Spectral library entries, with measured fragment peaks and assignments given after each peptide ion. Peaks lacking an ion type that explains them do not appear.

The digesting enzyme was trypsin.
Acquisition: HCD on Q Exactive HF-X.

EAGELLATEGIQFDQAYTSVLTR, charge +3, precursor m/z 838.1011
101.073 : 224 Q immonium
120.082 : 999 F immonium
136.077 : 216 Y immonium
175.121 : 190 y1
276.170 : 253 y2
300.159 : 576 internal GEL
369.145 : 214 b4-H2O
371.197 : 245 internal AGEL
389.255 : 271 y3
391.164 : 232 internal QFD
472.246 : 146 a5
482.234 : 181 b5-H2O
500.237 : 176 b5
575.357 : 300 y5
595.317 : 145 b6-H2O
613.329 : 220 b6
676.408 : 742 y6
684.365 : 157 b7
910.514 : 651 y8
971.477 : 222 b10
1038.570 : 346 y9
1153.600 : 410 y10
1300.671 : 342 y11
1428.739 : 143 y12
Match probability: 0.99

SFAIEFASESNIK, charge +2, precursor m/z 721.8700
120.082 : 453 F immonium
129.104 : 182 y1-H2O
130.088 : 137 y1-NH3
147.115 : 236 y1
207.115 : 694 a2
235.111 : 783 b2
306.149 : 999 b3
419.234 : 108 b4
461.279 : 157 y4
677.355 : 271 y6
748.393 : 347 y7
895.462 : 503 y8
1024.507 : 572 y9
1137.588 : 189 y10
1208.634 : 140 y11
Match probability: 0.99

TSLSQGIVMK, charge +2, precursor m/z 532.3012
129.104 : 240 y1-H2O
130.088 : 160 y1-NH3
147.115 : 360 y1
161.094 : 585 a2
171.079 : 143 b2-H2O
189.090 : 505 b2
278.157 : 239 y2
284.164 : 294 b3-H2O
299.175 : 184 internal QGI
377.227 : 304 y3
386.209 : 130 internal LSQG
547.334 : 280 y5
675.398 : 206 y6
762.427 : 999 y7
875.513 : 490 y8
962.548 : 266 y9
Match probability: 0.99

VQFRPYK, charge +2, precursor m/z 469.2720
120.083 : 50 F immonium
129.104 : 267 y1-H2O
130.088 : 187 y1-NH3
136.077 : 486 Y immonium
147.115 : 260 y1
200.141 : 44 a2
211.110 : 195 b2-NH3
228.137 : 263 b2
304.181 : 77 internal FR
407.233 : 99 y3
411.226 : 284 y6-NH3^2+
419.738 : 211 y6^2+
531.309 : 72 b4
563.339 : 91 y4
693.374 : 95 y5-NH3
710.407 : 999 y5
763.435 : 100 a6
791.432 : 87 b6
821.442 : 196 y6-NH3
838.467 : 448 y6
Match probability: 0.99